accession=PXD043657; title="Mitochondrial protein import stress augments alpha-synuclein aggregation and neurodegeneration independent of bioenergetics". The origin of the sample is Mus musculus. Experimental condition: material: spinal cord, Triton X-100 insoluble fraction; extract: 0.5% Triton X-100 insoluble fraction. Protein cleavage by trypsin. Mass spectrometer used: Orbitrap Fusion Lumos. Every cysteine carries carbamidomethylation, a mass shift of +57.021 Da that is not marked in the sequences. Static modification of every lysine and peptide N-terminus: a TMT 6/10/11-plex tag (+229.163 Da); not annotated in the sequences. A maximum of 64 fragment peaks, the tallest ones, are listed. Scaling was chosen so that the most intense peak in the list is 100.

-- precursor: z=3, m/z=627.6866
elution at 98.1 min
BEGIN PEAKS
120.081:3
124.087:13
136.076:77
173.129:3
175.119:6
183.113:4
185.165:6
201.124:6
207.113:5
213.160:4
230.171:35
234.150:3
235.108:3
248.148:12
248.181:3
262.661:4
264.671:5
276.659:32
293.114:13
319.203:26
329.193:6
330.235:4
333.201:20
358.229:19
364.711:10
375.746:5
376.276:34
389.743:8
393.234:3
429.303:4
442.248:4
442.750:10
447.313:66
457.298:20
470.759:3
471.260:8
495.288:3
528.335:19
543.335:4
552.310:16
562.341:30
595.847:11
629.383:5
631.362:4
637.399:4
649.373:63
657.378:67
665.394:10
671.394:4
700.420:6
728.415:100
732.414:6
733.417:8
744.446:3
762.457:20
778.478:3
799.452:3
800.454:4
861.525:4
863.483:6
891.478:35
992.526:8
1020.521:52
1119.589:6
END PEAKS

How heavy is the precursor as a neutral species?
It is 1880.038 Da, since (m/z − 1.00728) × 3 gives that value.

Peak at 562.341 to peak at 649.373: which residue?
A difference of 87.032 is observed; it matches serine (S), residue mass 87.032.

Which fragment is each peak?
728.415 → b5
136.076 → imm. Y
657.378 → b4
447.313 → y2
649.373 → y4
1020.521 → b7
891.478 → b6
230.171 → whole tag
376.276 → y1
562.341 → y3
762.457 → y5
457.298 → b2
528.335 → b3
358.229 → b1
293.114 → int YE
992.526 → a7
185.165 → int VL-CO
201.124 → int LS
863.483 → a6
1119.589 → b8
700.420 → a5
207.113 → int AY-CO
629.383 → a4
330.235 → a1
861.525 → y6
429.303 → a2
183.113 → int LS-H2O
631.362 → y4-H2O
213.160 → int VL
235.108 → int AY
173.129 → int LS-CO
744.446 → y5-H2O

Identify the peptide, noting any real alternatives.
QVAEAYEVLSDAK
Posterior probability: 99%

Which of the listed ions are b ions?
b1, b2, b3, b4, b5, b6, b7 and b8.

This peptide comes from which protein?
DnaJ homolog subfamily B member 6 (Dnajb6, O54946), residues 48 to 60.